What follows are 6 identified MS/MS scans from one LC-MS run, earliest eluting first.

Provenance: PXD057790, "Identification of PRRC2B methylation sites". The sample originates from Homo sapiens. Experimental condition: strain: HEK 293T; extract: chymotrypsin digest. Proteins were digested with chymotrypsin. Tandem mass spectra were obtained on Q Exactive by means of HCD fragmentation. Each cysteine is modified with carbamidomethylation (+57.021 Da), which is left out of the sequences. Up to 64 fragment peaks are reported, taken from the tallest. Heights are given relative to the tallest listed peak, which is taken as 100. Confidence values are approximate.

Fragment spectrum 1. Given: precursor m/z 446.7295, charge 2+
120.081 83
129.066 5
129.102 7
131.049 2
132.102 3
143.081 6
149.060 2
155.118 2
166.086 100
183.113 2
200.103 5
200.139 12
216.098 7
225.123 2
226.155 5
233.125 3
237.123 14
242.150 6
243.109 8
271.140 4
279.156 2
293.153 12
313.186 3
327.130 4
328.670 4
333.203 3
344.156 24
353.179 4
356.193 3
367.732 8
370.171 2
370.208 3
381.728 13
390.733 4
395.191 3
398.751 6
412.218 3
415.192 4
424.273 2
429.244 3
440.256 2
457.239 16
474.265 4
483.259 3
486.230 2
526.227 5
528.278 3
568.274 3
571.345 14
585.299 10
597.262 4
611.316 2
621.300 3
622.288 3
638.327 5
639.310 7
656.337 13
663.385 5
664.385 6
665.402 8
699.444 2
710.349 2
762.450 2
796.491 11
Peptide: TNQIQAAF, 0.95
Precursor error: -0.7 ppm
Bond coverage: 6 of 7
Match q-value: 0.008
Order not fixed by the main ion series: T1-N2
Assignments:
mz,ion
166.086,y1 +F
237.123,y2 +A
216.098,b2 +TN
344.156,b3 +Q
457.239,b4 +I
585.299,b5 +Q
656.337,b6 +A
327.130,b3-NH3
568.274,b5-NH3
638.327,b6-H2O
639.310,b6-NH3
710.349,b7-NH3
429.244,a4
143.081,int AA
200.103,int QA
242.150,int QI
243.109,int NQ
271.140,int QAA
313.186,int IQA
356.193,int NQI
370.208,int QIQ
120.081,imm. F

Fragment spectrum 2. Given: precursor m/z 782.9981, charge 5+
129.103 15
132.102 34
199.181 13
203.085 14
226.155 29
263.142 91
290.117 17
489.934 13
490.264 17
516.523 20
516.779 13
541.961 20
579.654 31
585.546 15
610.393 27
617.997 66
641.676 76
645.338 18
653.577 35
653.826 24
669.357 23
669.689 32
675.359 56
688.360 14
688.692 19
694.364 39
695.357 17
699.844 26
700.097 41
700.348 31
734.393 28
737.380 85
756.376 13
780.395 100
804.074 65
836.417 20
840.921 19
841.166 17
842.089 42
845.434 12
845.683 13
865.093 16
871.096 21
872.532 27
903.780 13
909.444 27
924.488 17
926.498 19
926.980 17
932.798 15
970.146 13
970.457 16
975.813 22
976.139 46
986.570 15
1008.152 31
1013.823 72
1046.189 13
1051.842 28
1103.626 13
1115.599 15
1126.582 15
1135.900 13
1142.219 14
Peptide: RAREIEKRAQGGDGVLDATGEEANSNAENPKLISAML, 0.98
Precursor error: -1.6 ppm
Bond coverage: 16 of 36
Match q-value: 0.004
Protein match: Putative ATP-dependent RNA helicase DHX57 (DHX57, Q6P158)
Residues: 1181-1217
Order not fixed by the main ion series: R1-D13, G14-V15, G20-E21, N26-A27, P30-A35
Assignments:
mz,ion
132.102,y1 +L
263.142,y2 +M
872.532,y8
986.570,y9 +N
1115.599,y10 +E
694.364,y13^2 +SNA
734.393,b13^2
489.934,b13^3
541.961,b15^3 +GV
579.654,b16^3 +L
926.498,b17^2 +D
617.997,b17^3
641.676,b18^3 +A
675.359,b19^3 +T
737.380,b21^3 +GE
780.395,b22^3 +E
804.074,b23^3 +A
842.089,b24^3 +N
871.096,b25^3 +S
932.798,b27^3 +NA
975.813,b28^3 +E
1013.823,b29^3 +N
203.085,int AM
226.155,int PK
290.117,int SAM
610.393,int PKLISA
976.139,b28^3 13C

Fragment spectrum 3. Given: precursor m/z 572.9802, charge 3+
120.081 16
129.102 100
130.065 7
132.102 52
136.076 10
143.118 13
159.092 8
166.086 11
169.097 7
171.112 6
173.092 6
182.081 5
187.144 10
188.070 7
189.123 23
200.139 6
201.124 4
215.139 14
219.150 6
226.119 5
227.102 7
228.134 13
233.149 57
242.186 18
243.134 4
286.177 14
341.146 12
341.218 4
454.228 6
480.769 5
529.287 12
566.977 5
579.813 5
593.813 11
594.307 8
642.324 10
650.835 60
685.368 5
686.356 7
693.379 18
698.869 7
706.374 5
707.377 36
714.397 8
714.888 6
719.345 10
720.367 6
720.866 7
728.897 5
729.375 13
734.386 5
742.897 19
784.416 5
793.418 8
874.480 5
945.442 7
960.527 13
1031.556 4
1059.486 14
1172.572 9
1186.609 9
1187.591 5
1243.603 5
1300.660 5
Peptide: LKGIDRYNPENLATL, 0.99
Precursor error: -1.1 ppm
Bond coverage: 8 of 14
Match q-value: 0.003
Protein match: Eukaryotic translation initiation factor 3 subunit K (EIF3K, Q9UBQ5)
Residues: 15-29
Order not fixed by the main ion series: L1-K2, G3-N8
Assignments:
mz,ion
132.102,y1 +L
233.149,y2 +T
242.186,b2 +LK
960.527,b8
480.769,b8^2
529.287,b9^2 +P
1186.609,b10 +E
593.813,b10^2
1300.660,b11 +N
650.835,b11^2
707.377,b12^2 +L
742.897,b13^2 +A
793.418,b14^2 +T
215.139,y2-H2O
286.177,y3-H2O
729.375,y13-H2O^2
642.324,b11-NH3^2
698.869,b12-NH3^2
734.386,b13-NH3^2
784.416,b14-H2O^2
566.977,parent-H2O^3
143.118,int GI-CO
171.112,int GI
173.092,int AT
200.139,int NL-CO
227.102,int PE
228.134,int NL
341.146,int NPE
454.228,int PENL
136.076,imm. Y

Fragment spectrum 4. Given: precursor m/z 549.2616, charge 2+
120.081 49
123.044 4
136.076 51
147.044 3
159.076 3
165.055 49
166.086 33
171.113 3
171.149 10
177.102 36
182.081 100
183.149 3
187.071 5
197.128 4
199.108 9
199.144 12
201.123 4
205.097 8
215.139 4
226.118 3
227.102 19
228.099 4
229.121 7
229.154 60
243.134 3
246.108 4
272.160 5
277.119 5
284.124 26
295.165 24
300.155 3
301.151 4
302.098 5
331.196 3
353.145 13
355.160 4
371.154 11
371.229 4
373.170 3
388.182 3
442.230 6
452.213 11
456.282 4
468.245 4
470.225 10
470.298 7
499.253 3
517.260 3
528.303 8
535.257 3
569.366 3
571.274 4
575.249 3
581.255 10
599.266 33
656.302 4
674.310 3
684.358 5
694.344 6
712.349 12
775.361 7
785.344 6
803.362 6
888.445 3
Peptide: GFPEGSVELY, 0.90
Precursor error: +0.9 ppm
Bond coverage: 5 of 9
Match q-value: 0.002
Protein match: Small ribosomal subunit protein uS3 (RPS3, P23396)
Residues: 78-87
Order not fixed by the main ion series: G1-F2, P3-S6
Assignments:
mz,ion
182.081,y1 +Y
295.165,y2 +L
205.097,b2 +GF
575.249,b6
674.310,b7 +V
803.362,b8 +E
656.302,b7-H2O
785.344,b8-H2O
177.102,a2
775.361,a8
284.124,int PEG
371.154,int PEGS
373.170,int EGSV
470.225,int PEGSV
599.266,int PEGSVE
120.081,imm. F
136.076,imm. Y

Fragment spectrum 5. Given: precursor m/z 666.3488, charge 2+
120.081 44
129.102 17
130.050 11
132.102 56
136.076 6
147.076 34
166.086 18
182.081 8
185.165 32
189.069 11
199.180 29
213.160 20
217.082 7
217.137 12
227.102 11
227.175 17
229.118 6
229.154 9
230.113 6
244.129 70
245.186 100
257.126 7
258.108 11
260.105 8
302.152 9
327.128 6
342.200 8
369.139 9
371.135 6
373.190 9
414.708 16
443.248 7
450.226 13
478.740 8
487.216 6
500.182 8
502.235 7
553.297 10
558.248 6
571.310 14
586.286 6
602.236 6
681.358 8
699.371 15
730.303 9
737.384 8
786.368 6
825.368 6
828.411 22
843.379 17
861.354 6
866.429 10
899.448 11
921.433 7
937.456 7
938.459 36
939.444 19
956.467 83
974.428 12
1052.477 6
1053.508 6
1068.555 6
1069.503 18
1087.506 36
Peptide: LLDTQQEAGMLL, 0.99
Precursor error: +2.1 ppm
Bond coverage: 10 of 11
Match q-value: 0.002
Protein match: Pre-rRNA-processing protein TSR1 homolog (TSR1, Q2NL82)
Residues: 222-233
Order not fixed by the main ion series: none
Assignments:
mz,ion
132.102,y1 +L
245.186,y2 +L
227.175,b2 +LL
342.200,b3 +D
443.248,b4 +T
571.310,b5 +Q
699.371,b6 +Q
828.411,b7 +E
899.448,b8 +A
956.467,b9 +G
1087.506,b10 +M
553.297,b5-H2O
681.358,b6-H2O
938.459,b9-H2O
939.444,b9-NH3
1069.503,b10-H2O
199.180,a2
189.069,int GM
217.082,int DT
229.118,int LD
230.113,int TQ
257.126,int QQ
258.108,int QE
260.105,int AGM
302.152,int GML
373.190,int AGML
487.216,int TQQE

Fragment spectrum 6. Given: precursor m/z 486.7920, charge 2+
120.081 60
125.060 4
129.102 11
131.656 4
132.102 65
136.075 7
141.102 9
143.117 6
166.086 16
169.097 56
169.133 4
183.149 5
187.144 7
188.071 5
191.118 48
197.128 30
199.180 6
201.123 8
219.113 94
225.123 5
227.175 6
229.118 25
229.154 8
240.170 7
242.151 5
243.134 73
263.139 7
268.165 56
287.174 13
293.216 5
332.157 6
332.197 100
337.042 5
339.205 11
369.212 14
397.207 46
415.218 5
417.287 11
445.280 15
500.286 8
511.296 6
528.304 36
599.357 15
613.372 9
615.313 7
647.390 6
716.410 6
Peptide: AFLIPAVEL, 0.85
Precursor error: +0.3 ppm
Bond coverage: 5 of 8
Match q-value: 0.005
Protein match: ATP-dependent RNA helicase DDX18 (DDX18, Q9NVP1)
Residues: 232-240
Order not fixed by the main ion series: A1-F2, P5-A6, V7-E8
Assignments:
mz,ion
132.102,y1 +L
528.304,y5
219.113,b2 +AF
332.197,b3 +L
445.280,b4 +I
613.372,b6 +PA
243.134,y2-H2O
191.118,a2
417.287,a4
141.102,int PA-CO
169.097,int PA
199.180,int LI-CO
201.123,int VE-CO
227.175,int LI
229.118,int VE
268.165,int PAV
397.207,int PAVE
120.081,imm. F